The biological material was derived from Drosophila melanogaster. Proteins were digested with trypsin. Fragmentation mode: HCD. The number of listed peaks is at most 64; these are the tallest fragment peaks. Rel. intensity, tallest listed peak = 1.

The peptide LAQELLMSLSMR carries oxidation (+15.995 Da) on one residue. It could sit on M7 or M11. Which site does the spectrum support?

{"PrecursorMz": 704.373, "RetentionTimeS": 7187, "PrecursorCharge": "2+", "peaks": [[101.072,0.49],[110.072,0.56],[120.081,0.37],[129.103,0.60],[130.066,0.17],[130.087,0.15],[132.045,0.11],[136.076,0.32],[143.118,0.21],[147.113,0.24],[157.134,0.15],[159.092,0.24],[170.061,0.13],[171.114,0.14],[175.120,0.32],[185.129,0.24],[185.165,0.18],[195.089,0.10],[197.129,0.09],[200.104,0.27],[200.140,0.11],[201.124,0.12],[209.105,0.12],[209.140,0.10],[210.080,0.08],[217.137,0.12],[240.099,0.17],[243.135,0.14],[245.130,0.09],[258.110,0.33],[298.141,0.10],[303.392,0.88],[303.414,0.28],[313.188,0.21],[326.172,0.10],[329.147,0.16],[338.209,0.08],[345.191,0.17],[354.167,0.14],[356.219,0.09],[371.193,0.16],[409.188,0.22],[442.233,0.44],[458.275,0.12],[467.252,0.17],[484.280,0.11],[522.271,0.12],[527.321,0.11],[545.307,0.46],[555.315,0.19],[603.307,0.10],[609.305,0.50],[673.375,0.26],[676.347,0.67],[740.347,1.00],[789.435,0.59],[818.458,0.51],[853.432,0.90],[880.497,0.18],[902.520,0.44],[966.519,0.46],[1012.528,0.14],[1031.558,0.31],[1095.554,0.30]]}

On the basis of y3 at 409.188, y4 at 522.271 and y5 at 609.305, the site that fits is M11, not M7. The site is M11, that is, LAQELLMSLSM[Oxidation]R.

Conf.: 99%
Fragment assignments: 101.072 [immonium Q] | 157.134 [a2] | 175.120 [y1] | 185.129 [b2] | 313.188 [b3] | 329.147 [int(AQE)] | 338.209 [int(ELL-H2O)] | 345.191 [y3-CH4SO] | 356.219 [int(ELL)] | 371.193 [int(QEL)] | 409.188 [y3] | 442.233 [b4] | 458.275 [y4-CH4SO] | 484.280 [int(QELL)] | 522.271 [y4] | 527.321 [a5] | 545.307 [y5-CH4SO] | 555.315 [b5] | 603.307 [y10-H2O²⁺] | 609.305 [y5] | 676.347 [y6-CH4SO] | 740.347 [y6] | 789.435 [y7-CH4SO] | 853.432 [y7] | 902.520 [y8-CH4SO] | 966.519 [y8] | 1031.558 [y9-CH4SO] | 1095.554 [y9]